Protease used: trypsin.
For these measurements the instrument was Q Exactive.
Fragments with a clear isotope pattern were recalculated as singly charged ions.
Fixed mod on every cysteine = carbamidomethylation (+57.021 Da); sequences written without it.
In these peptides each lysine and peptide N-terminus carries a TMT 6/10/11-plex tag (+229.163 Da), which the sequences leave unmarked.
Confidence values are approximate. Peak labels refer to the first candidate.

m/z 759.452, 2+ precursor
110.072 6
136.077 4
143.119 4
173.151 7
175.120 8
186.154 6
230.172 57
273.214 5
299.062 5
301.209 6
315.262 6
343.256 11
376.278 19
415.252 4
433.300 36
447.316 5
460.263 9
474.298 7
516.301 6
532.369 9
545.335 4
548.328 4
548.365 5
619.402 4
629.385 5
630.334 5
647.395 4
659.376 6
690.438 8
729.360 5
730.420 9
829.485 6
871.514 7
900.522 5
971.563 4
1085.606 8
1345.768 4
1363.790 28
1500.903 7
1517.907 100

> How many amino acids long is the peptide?
Residue count: 10.

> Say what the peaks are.
| m/z | ion |
|---|---|
| 230.172 | cleaved tag |
| 273.214 | a(1) |
| 301.209 | b(1) |
| 376.278 | y(1) |
| 415.252 | b(2) |
| 433.300 | y(2) |
| 516.301 | b(3) |
| 548.328 | y(3) |
| 629.385 | b(4) |
| 647.395 | y(4) |
| 871.514 | b(6) |
| 1085.606 | b(8) |
| 1517.907 | precursor |

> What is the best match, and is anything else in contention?
ANTLEIVDGK (confidence 99%)

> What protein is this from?
Phosphoserine phosphatase (serB1, Q0KBN4), residues 192 to 201.

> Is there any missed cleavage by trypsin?
No.

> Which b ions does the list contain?
b1, b2, b3, b4, b6 and b8.